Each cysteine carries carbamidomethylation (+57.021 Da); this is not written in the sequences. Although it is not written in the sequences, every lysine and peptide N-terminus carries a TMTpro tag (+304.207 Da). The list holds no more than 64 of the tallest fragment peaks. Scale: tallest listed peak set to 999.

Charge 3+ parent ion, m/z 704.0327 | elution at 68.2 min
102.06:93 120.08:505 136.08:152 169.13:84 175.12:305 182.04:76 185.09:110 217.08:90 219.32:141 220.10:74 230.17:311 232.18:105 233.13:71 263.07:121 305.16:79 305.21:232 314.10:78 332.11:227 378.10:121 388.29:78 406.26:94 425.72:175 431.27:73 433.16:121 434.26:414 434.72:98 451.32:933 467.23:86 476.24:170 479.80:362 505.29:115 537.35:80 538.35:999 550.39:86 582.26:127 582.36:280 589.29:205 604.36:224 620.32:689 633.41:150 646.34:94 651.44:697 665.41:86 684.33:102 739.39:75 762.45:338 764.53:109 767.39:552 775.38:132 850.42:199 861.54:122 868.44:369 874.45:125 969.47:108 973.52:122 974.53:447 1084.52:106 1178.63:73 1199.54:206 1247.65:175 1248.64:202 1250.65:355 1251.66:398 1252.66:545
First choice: EADFTTDDM[+15.9949]ILSK
How sure: confident
Mods: oxidation on M9; Share of listed intensity explained: 50%; Bond coverage: 11 of 12; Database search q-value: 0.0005; Residues the ladder does not order: T6-D7
Peak identities:
102.06 93 imm(E)
120.08 505 imm(F)
136.08 152 ?
169.13 84 ?
175.12 305 ?
182.04 76 ?
185.09 110 ?
217.08 90 int TD
219.32 141 ?
220.10 74 ?
230.17 311 ?
232.18 105 ?
233.13 71 ?
263.07 121 int DM[+15.9949]
305.16 79 ?
305.21 232 intact tag
314.10 78 int TDD-H2O
332.11 227 int TDD
378.10 121 int DDM[+15.9949]
388.29 78 ?
406.26 94 a1
425.72 175 ?
431.27 73 ?
433.16 121 int TTDD
434.26 414 b1
434.72 98 ?
451.32 933 y1
467.23 86 ?
476.24 170 ?
479.80 362 ?
505.29 115 b2
537.35 80 ?
538.35 999 y2
550.39 86 ?
582.26 127 ?
582.36 280 ?
589.29 205 ?
604.36 224 ?
620.32 689 b3
633.41 150 ?
646.34 94 ?
651.44 697 y3
665.41 86 ?
684.33 102 ?
739.39 75 a4
762.45 338 ?
764.53 109 y4
767.39 552 b4
775.38 132 ?
850.42 199 b5-H2O
861.54 122 ?
868.44 369 b5
874.45 125 ?
969.47 108 ?
973.52 122 ?
974.53 447 ?
1084.52 106 b7
1178.63 73 ?
1199.54 206 b8
1247.65 175 ?
1248.64 202 ?
1250.65 355 ?
1251.66 398 ?
1252.66 545 ?

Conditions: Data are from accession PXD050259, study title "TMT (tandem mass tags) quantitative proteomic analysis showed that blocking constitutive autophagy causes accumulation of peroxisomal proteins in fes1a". Species sampled: Arabidopsis thaliana. Recorded for this sample: material: seedlings; medium: MS solid medium. Digestion enzyme: trypsin. These are HCD spectra acquired on Q Exactive HF.